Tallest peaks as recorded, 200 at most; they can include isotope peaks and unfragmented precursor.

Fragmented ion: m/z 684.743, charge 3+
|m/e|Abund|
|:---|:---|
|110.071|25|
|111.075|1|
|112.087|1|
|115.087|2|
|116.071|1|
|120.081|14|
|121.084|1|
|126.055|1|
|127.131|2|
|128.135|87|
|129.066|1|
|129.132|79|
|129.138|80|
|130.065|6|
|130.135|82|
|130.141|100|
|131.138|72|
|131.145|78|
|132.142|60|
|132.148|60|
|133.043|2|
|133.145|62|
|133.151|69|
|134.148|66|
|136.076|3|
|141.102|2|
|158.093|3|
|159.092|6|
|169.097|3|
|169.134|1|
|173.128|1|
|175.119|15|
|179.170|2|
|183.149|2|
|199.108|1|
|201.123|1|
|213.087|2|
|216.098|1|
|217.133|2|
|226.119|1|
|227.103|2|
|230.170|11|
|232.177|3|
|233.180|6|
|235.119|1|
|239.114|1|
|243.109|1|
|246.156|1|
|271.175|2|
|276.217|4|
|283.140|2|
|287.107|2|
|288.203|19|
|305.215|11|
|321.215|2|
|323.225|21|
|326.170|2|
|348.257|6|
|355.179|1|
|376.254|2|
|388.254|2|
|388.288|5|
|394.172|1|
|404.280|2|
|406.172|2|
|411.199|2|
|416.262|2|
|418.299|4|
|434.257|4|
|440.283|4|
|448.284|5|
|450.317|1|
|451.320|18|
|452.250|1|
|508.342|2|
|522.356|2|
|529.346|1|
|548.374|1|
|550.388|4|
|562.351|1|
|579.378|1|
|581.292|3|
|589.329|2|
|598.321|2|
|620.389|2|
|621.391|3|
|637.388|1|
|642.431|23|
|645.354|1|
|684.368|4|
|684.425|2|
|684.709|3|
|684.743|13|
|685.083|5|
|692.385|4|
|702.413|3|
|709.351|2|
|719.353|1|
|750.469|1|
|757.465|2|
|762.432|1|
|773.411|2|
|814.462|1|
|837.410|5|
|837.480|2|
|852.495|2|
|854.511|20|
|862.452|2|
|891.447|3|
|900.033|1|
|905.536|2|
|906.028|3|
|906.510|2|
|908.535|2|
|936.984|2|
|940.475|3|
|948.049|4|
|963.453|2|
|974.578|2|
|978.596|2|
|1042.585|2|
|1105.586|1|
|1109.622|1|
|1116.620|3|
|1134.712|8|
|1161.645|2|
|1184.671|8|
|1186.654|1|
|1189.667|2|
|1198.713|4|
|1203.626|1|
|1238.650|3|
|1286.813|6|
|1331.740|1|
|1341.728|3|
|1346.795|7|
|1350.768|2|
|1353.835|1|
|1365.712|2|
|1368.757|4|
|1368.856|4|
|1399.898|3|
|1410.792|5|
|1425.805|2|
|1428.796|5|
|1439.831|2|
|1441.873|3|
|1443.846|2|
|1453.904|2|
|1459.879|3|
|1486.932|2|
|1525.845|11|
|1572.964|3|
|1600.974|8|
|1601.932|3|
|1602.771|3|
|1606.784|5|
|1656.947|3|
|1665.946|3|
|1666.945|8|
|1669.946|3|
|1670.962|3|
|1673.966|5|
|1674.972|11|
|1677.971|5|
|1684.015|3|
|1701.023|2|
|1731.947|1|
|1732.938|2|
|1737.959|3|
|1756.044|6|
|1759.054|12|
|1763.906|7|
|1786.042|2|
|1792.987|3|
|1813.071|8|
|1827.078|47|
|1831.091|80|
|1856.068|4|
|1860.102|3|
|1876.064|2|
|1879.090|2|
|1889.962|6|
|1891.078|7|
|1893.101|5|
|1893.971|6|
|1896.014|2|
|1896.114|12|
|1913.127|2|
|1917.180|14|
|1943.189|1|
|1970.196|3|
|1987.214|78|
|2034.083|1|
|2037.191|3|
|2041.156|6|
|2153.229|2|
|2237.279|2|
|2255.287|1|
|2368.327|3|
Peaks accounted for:
y1+ +R 175.12
y2+ +L 288.20
y3+ +Q 416.26
y4+ +I 529.35
y5+ +L 642.43
y6+ +D 757.47
y7+ +P 854.51
y8+ +K[TMTpro] 1286.81
y9+ +I 1399.90
y10+ +S 1486.93
y11+ +N 1600.97
b1+ +[TMTpro]-M[Oxidation] 452.25
b5+ 1198.71
b7+ +PD 1410.79
y1-NH3+ 158.09
y2-NH3+ 271.18
y7-NH3+ 837.48
b3-CH4SO+ 589.33
b4-CH4SO+ 702.41
b5-CH4SO+ 1134.71
b7-CH4SO+ 1346.80
b8-CH4SO+ 1459.88
b9-CH4SO+ 1572.96
b10-CH4SO+ 1701.02
b11-H2O+ 1860.10
precursor+++ 684.74
immonium R-NH3 112.09
intact tag 305.22
reporter ion 127.13
reporter ion 128.14
reporter ion 129.13
reporter ion 129.14
reporter ion 130.14
reporter ion 130.14
reporter ion 131.14
reporter ion 131.15
reporter ion 132.14
reporter ion 132.15
reporter ion 133.15
reporter ion 133.15
reporter ion 134.15
precursor+++ M+1 685.08
Peptide call: [TMTpro]-M[Oxidation]NSIK[TMTpro]PDLIQLR 90%
Modified residues: a TMTpro tag on the N-terminus, oxidation on M1 and a TMTpro tag on K5
Elemental formula: C78[13C]14H160N20[15N]4O25S
Calculated monoisotopic mass: 2051.2058 Da
Intensity explained: 59%
Cleavages seen: 11 of 11
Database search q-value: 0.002
Observed mass: 2051.207 Da
Stretches of unproven order: none

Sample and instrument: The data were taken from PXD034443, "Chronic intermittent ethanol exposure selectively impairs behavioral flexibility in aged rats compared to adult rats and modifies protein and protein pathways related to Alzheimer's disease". Taxonomy: Rattus norvegicus. Recorded for this sample: material: hippocampus; time: aged (70 weeks old at start); tmt mix: ethanol gavage and water gavage rats; fraction: 13. Protease used: trypsin. Which instrument? Q Exactive HF.